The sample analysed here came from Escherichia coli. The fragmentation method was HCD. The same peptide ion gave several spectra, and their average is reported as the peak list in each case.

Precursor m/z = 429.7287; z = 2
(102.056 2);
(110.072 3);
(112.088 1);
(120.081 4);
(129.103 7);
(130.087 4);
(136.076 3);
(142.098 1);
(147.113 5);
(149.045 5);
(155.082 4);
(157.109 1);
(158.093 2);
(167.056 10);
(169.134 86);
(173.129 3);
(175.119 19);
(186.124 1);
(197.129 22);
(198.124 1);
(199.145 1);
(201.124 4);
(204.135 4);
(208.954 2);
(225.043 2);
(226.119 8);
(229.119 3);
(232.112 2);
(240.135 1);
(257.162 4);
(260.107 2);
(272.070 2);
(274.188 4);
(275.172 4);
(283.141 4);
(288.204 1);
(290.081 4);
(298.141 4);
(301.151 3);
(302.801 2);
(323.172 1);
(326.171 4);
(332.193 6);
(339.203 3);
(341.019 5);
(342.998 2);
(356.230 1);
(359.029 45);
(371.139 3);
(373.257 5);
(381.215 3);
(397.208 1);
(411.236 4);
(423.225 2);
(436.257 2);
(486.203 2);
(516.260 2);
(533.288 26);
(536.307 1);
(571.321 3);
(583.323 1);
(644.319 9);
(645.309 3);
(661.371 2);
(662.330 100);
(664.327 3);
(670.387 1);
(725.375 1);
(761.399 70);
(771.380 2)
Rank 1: PVEC(+57.02)VVR (secure)
Mods: carbamidomethylation on C4
Molecular formula: C36H63N11O11S
Share of listed intensity explained: 69%
Bond coverage: 6 of 6
From protein: Phosphoribosylaminoimidazole-succinocarboxamide synthase (purC, P0A7D7)
Protein's organism: Escherichia coli
Residues the ladder does not order: none
Peak assignments: 102.06 Imm-E, 112.09 Imm-R-NH3, 157.11 y1-H2O+, 158.09 y1-NH3+, 169.13 a2+, 175.12 y1+, 197.13 b2+, 199.15 internal VV, 201.12 internal VE-CO, 229.12 internal VE, 232.11 internal C(+57.02)V-CO, 257.16 y2-NH3+, 260.11 internal C(+57.02)V, 272.07 internal EC(+57.02)-H2O, 274.19 y2+, 290.08 internal EC(+57.02), 326.17 b3+, 356.23 y3-NH3+, 373.26 y3+, 486.20 b4+, 516.26 y4-NH3+, 533.29 y4+, 644.32 y5-H2O+, 645.31 y5-NH3+, 662.33 y5+, 761.40 y6+